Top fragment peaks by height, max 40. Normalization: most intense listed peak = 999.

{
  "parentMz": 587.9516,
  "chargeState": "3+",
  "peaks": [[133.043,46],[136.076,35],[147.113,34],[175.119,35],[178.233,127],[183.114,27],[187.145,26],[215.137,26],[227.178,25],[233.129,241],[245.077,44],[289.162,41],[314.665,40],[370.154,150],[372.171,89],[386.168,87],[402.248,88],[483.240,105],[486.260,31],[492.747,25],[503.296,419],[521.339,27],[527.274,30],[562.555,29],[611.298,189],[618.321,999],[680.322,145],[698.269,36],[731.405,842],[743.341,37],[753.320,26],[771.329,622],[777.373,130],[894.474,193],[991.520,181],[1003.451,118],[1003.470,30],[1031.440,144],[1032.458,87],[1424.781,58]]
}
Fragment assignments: 133.043 -> immonium C(cam) | 136.076 -> immonium Y | 175.119 -> y1 | 187.145 -> int. TI-CO | 215.137 -> int. TI | 289.162 -> y2 | 370.154 -> b3 | 386.168 -> b6(2+) | 402.248 -> y3 | 483.240 -> b4 | 503.296 -> y4 | 611.298 -> b5 | 618.321 -> y5 | 731.405 -> y6 | 753.320 -> b6-H2O | 771.329 -> b6 | 894.474 -> y7 | 991.520 -> y8 | 1003.451 -> a8 | 1031.440 -> b8
Sequence: TMHIQC(cam)PYLDTINR (0.99)
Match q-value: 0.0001
Neutral mass: 1760.833 Da
Order not shown by the fragments: T1-H3

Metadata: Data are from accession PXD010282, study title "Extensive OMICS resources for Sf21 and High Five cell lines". The study's record names Spodoptera frugiperda and Trichoplusia ni. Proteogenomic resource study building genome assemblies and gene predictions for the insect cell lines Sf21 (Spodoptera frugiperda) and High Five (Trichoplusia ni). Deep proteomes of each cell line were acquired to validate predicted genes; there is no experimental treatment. Sample conditions: strain: High Five; material: cells; extract: tryptic peptides, high pH reversed-phase prefractionated; method: MaxQuant Andromeda peak list, HCD FTMS. The sample was digested using trypsin. Charge deconvolution was applied to those fragments whose charge was readable.